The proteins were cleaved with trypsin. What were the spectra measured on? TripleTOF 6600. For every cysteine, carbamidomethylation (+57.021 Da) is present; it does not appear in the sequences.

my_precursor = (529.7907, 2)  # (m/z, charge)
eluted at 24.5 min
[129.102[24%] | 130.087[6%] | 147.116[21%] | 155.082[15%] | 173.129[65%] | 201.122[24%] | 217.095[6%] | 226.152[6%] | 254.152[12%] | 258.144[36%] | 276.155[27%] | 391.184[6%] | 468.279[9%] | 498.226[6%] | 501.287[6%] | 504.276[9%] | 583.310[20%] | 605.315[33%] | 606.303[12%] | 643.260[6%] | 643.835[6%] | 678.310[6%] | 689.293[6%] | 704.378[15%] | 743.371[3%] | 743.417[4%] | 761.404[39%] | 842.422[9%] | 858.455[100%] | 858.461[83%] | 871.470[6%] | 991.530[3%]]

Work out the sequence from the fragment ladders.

The 2+ precursor ion, m/z 529.7907, has neutral mass 1057.567 Da.

Reading from the C-terminal end, the y series starts at water plus a proton (19.018):
y2 276.155: +257.137 = maybe E + K, or R + T; order not shown
y3 391.184: +115.029 = D
y4 504.276: +113.092 = L/I
y5 605.315: +101.039 = T
y6 704.378: +99.063 = V
y7 761.404: +57.026 = G
y8 858.455: +97.051 = P
Delta (MH+ - last y): 200.12 = maybe L/I + S, or T + V; order not shown

These singly charged ions give only part of the sequence: <gap 200.12>PGVTLD<gap 257.137>. Read L as L or I.

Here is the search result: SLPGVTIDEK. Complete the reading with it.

200.12 Da is SL, whose residues add up to 200.116.
257.137 Da is EK, whose residues add up to 257.138.
Its calculated mass is 1057.566 Da, and the precursor gives 1057.567.

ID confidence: confident, 99%
Peaks accounted for: y2 at 276.155, y3 at 391.184, y4 at 504.276, y5 at 605.315, y6 at 704.378, y7 at 761.404, y8 at 858.455, b2 at 201.122, y1-H2O at 129.102, y1-NH3 at 130.087, y2-H2O at 258.144, a2 at 173.129, int PG at 155.082, int PGV at 254.152, int PGVTI at 468.279, int PGVTID at 583.310